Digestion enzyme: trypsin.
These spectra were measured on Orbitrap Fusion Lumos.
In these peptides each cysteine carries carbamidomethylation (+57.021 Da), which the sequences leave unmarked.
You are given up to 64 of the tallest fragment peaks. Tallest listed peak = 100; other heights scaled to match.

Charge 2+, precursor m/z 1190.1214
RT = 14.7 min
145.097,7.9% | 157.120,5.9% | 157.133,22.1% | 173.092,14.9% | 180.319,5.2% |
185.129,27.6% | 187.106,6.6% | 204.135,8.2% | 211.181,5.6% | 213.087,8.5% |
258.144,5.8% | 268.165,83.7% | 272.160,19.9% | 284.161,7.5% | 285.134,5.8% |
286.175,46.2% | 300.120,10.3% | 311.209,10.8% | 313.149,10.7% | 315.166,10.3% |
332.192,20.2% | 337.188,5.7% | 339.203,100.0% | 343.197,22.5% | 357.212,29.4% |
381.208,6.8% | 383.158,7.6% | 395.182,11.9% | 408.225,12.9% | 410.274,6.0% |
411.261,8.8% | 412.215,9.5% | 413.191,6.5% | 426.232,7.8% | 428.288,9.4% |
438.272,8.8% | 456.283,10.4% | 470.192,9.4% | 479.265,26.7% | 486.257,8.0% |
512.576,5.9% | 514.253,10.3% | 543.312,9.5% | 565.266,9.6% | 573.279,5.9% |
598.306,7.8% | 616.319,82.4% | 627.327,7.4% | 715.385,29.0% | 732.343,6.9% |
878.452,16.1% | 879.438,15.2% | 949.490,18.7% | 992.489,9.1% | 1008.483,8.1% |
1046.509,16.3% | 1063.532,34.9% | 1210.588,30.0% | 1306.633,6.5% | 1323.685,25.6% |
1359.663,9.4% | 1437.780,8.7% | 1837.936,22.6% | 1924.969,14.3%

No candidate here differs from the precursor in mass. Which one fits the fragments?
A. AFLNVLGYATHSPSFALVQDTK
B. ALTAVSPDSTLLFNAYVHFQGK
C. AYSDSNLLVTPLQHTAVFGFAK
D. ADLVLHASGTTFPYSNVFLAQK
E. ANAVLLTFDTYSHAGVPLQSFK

Final answer: B, ALTAVSPDSTLLFNAYVHFQGK.

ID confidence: secure
Explained peaks: TA-28 internal = 145.097 | a2 = 157.133 | TA internal = 173.092 | b2 = 185.129 | y2-17 = 187.106 | y2 = 204.135 | PD internal = 213.087 | AVS internal = 258.144 | b3-18 = 268.165 | TAV internal = 272.160 | VSP internal = 284.161 | HF internal = 285.134 | b3 = 286.175 | SPD internal = 300.120 | y3-17 = 315.166 | y3 = 332.192 | b4-18 = 339.203 | b4 = 357.212 | HFQ internal = 413.191 | a5 = 428.288 | b5-18 = 438.272 | b5 = 456.283 | y4 = 479.265 | PDSTL internal = 514.253 | b6 = 543.312 | y5 = 616.319 | y6 = 715.385 | y7 = 878.452 | y8 = 949.490 | y9-17 = 1046.509 | y9 = 1063.532 | y10 = 1210.588 | y11 = 1323.685